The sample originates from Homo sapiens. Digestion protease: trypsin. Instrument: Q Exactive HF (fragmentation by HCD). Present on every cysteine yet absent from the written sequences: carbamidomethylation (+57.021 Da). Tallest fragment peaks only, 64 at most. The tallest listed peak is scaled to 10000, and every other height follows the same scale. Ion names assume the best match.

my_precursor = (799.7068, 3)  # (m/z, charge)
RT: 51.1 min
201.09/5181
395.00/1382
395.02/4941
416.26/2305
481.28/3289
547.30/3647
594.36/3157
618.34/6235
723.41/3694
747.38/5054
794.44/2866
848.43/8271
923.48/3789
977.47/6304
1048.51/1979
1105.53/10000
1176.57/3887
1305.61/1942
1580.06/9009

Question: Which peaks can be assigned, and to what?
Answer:
* 201.09 = int(EA)
* 416.26 = y(3)+
* 481.28 = b(5)-H3PO4+
* 547.30 = y(4)+
* 594.36 = b(6)-H3PO4+
* 618.34 = y(5)+
* 723.41 = b(7)-H3PO4+
* 747.38 = y(6)+
* 794.44 = b(8)-H3PO4+
* 848.43 = y(7)+
* 923.48 = b(9)-H3PO4+
* 977.47 = y(8)+
* 1048.51 = y(9)+
* 1105.53 = y(10)+
* 1176.57 = y(11)+
* 1305.61 = y(12)+

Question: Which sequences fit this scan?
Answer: VS[Phospho]LQALEAEAEAGAETEAMLQR
Confidence: very high, 99%

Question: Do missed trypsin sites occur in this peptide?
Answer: No site was missed.

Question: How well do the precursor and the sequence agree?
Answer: Error in ppm: +2.3 (calculated m/z 799.7050).